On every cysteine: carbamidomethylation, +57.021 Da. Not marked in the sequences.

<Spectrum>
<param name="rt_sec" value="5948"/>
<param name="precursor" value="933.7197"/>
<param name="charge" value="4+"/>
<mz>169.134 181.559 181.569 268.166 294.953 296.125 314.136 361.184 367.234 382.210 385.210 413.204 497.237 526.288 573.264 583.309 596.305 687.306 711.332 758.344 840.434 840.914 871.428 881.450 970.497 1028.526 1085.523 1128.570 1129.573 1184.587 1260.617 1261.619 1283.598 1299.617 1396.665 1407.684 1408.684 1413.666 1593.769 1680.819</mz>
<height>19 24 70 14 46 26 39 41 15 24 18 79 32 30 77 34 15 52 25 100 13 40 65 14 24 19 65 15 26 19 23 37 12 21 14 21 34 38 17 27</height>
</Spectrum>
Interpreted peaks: y3 +GER 361.184, y5 +PD 573.264, y6 +N 687.306, y7 +A 758.344, y8 +I 871.428, y9 +V 970.497, y10 +D 1085.523, y11 +V 1184.587, y12 +D 1299.617, y13 +N 1413.666, y15 +PK[Acetyl] 1680.819, y15(2+) 840.914, b3 +[Acetyl]-SSP 314.136, b4 +V 413.204, b5 +I 526.288, b6 +G 583.309, b3-H2O 296.125, a4 385.210, internal-PK[Acetyl] 268.166, internal-PVIG 367.234, internal-NPK[Acetyl] 382.210, internal-PK[Acetyl]ND 497.237, internal-PK[Acetyl]NDV 596.305, internal-PK[Acetyl]NDVD 711.332
Top candidate: [Acetyl]-SSPVIGITFGNTSSSIAYINPK[Acetyl]NDVDVIANPDGER (prob. 0.90)
Modified residues: acetylation on the N-terminus and acetylation on K22
Molecular formula: C162H255N43O58
Explained intensity: 69%
Bonds covered: 15 of 34
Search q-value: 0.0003
Protein: Ribosome-associated complex subunit SSZ1 (SSZ1, P38788)
Protein positions: 2-36
Taxon: Saccharomyces cerevisiae
Order not fixed by the main ion series: S1-P3, I7-N20, P21-K22, P31-D32, G33-R35

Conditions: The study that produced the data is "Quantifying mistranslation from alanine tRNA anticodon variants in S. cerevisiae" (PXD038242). The biological material was derived from Saccharomyces cerevisiae. Sample details: material: cells; medium: medium lacking leucine and uracil. The protease used was trypsin. Spectra were acquired by HCD fragmentation; the instrument was Orbitrap Eclipse.